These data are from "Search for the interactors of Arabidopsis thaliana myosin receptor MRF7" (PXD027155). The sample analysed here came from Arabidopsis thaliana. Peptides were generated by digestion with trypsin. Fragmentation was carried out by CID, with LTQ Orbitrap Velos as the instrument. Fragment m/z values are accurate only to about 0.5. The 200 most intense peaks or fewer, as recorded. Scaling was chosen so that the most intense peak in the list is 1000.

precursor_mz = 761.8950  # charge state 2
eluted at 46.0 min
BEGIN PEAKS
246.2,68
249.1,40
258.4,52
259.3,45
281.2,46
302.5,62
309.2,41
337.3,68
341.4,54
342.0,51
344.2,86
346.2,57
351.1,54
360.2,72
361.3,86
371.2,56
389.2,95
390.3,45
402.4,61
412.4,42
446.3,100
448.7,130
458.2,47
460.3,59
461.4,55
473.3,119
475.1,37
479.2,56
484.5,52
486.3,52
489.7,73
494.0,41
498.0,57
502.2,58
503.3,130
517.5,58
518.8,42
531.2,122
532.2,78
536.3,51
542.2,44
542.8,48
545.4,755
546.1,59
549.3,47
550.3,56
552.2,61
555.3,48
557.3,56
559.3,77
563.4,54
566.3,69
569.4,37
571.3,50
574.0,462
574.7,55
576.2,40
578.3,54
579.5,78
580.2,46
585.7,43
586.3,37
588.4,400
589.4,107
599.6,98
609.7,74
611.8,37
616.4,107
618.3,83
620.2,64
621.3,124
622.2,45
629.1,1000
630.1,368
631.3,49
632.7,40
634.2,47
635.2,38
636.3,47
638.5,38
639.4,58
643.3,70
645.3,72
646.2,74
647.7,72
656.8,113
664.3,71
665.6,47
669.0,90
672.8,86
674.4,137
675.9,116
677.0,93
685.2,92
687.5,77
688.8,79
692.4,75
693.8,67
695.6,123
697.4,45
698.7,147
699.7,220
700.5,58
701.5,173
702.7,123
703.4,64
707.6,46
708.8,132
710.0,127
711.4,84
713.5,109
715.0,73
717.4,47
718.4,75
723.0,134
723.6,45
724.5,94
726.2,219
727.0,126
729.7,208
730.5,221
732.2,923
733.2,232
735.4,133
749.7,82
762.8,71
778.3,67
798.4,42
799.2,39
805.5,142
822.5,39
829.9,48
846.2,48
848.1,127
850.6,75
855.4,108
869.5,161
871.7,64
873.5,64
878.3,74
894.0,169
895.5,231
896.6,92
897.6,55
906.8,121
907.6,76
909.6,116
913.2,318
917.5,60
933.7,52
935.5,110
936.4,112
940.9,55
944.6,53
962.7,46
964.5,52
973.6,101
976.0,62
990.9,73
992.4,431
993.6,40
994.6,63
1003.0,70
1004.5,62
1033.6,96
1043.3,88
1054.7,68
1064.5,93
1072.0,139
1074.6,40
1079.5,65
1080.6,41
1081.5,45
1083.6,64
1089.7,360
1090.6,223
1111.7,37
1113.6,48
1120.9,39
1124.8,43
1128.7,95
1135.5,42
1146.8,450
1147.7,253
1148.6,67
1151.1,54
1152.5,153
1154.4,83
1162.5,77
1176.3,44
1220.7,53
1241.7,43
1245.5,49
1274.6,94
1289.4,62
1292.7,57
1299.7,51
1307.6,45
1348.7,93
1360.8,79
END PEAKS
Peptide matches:
- TFQGPPHGIQVE[Carbamidomethyl]R [0.90]
Calculated monoisotopic mass: 1521.7688 Da
Error: +4.3 ppm
Observed mass: 1521.775 Da
Stretches of unproven order: H7-G8
Fragment ions:
ion	m/z
y2	361.3
y3	460.3
y4	588.4
y5	701.5
y7	895.5
y8	992.4
y9	1089.7
y9^2	545.4
y10	1146.8
y10^2	574.0
y11	1274.6
y12^2	711.4
b8	822.5
b9	935.5
b12	1348.7
y2-NH3	344.2
y4-NH3	571.3
y11-H2O^2	629.1
b3-NH3	360.2
b9-H2O	917.5
a5	503.3
y4+i	589.4
y7+i	896.6
y8+i	993.6
y9+i	1090.6
y10+i	1147.7